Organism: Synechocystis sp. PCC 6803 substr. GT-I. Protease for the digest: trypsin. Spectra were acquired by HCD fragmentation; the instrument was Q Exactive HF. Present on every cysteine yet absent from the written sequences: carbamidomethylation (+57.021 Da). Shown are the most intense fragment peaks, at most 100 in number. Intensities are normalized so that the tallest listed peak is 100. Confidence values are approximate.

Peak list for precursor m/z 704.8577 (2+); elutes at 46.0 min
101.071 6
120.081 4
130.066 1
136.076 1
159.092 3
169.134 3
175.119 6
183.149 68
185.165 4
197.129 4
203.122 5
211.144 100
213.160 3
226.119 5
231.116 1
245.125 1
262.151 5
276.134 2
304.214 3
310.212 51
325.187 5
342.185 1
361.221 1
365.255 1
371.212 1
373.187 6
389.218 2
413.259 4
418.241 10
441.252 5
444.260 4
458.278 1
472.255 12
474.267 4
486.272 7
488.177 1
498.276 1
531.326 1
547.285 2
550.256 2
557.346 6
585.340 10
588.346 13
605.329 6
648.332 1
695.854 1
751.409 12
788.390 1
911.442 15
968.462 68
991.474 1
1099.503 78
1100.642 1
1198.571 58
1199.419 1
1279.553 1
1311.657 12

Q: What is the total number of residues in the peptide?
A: Residue count: 13.

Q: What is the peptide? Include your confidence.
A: {"PLVMGCYGIGVSR": "99%"}

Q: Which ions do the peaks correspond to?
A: 175.119 y1, 262.151 y2, 361.221 y3, 418.241 y4, 531.326 y5, 588.346 y6, 751.409 y7, 911.442 y8, 968.462 y9, 1099.503 y10, 550.256 y10^2, 1198.571 y11, 1311.657 y12, 211.144 b2, 310.212 b3, 441.252 b4, 498.276 b5, 991.474 b9, 245.125 y2-NH3, 183.149 a2, 413.259 a4, 695.854 precursor-H2O^2, 185.165 int LV-CO, 203.122 int VM-CO, 213.160 int LV, 231.116 int VM, 136.076 imm. Y

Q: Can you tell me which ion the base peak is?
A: The annotation at m/z 211.144 is b2, which stands for the first 2 residues (PL), charge 1+.